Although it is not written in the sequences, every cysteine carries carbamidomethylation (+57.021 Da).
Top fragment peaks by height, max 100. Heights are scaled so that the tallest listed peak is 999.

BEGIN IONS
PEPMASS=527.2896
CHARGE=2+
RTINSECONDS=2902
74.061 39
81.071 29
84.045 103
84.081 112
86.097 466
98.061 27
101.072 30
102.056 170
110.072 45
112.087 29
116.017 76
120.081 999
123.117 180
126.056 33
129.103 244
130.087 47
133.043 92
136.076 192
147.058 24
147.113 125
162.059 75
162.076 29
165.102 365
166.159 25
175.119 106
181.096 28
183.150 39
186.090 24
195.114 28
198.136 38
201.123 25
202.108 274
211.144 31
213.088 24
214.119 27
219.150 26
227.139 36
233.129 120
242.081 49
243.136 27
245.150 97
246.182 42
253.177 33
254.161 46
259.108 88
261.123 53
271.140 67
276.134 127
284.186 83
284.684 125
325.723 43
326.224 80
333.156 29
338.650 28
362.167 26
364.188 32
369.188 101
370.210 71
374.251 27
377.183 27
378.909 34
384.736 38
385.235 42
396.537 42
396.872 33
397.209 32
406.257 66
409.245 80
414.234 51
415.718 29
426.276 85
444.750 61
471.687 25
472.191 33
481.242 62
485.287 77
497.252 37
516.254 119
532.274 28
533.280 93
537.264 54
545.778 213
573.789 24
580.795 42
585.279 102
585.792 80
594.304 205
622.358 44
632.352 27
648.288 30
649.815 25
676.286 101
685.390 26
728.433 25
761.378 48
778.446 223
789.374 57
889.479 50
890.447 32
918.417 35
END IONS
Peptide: FQGVNVYVK
Confidence in the match: 99%
Not ruled out: none in contention
Modified residues: none
Formula: C50H76N12O13
Calculated monoisotopic mass: 1052.5655 Da
Intensity explained: 33%
Cleavages seen: 6 of 8
Protein: Polyadenylate-binding protein (PABP, D8LTD5)
Organism: Ectocarpus siliculosus
Residues the ladder does not order: F1-Q2, N5-V6
Fragment ions:
84.05: immonium Q-NH3
84.08: immonium K-NH3
101.07: immonium Q
120.08: immonium F
129.10: y1-H2O
130.09: y1-NH3
136.08: immonium Y
147.11: y1
246.18: y2
259.11: b2-NH3
271.14: int GVN
276.13: b2
333.16: b3
370.21: int GVNV
377.18: int NVY
409.25: y3
622.36: y5
778.45: y7
889.48: y8-NH3
890.45: b8-NH3

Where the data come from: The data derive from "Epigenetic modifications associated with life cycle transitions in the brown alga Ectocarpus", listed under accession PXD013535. Derived from Ectocarpus siliculosus. Sample conditions: strain: Ec32; material: histones from isolated nuclei; extract: acid-extracted histones, SDS-PAGE gel band, protease digest. The sample was digested using trypsin. Precursors were fragmented using HCD; instrument: Q Exactive HF-X.